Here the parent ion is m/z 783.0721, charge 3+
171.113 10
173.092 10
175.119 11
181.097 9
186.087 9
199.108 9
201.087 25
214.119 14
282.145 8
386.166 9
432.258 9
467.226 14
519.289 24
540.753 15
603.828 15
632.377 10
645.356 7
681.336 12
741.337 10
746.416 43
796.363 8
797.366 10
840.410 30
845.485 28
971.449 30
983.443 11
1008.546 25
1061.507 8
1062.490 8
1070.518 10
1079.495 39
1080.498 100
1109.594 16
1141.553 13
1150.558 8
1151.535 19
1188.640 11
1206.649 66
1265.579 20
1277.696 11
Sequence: LPDTNAEVMVAPTYVNLSSAVR
Confidence: 0.99
Next best: none in contention
Calculated monoisotopic mass: 2346.1889 Da
Mass error: +2.4 ppm
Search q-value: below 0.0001
Neutral mass: 2346.194 Da
Order taken from the database: L1-E7, S19-V21
Fragment ions: 175.119 = y1; 432.258 = y4; 519.289 = y5; 632.377 = y6; 746.416 = y7; 845.485 = y8; 1008.546 = y9; 1109.594 = y10; 1206.649 = y11; 603.828 = y11++; 1277.696 = y12; 741.337 = b7; 840.410 = b8; 971.449 = b9; 1070.518 = b10; 1141.553 = b11; 1188.640 = y11-H2O; 171.113 = internal VA; 173.092 = internal AE-CO; 181.097 = internal PT-H2O; 186.087 = internal NA; 199.108 = internal PT; 201.087 = internal AE; 214.119 = internal VN

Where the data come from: Organism of origin: Maribacter sp. MAR_2009_72. Proteins were subjected to digestion with trypsin. The spectra come from Q Exactive HF, and fragmentation was by HCD.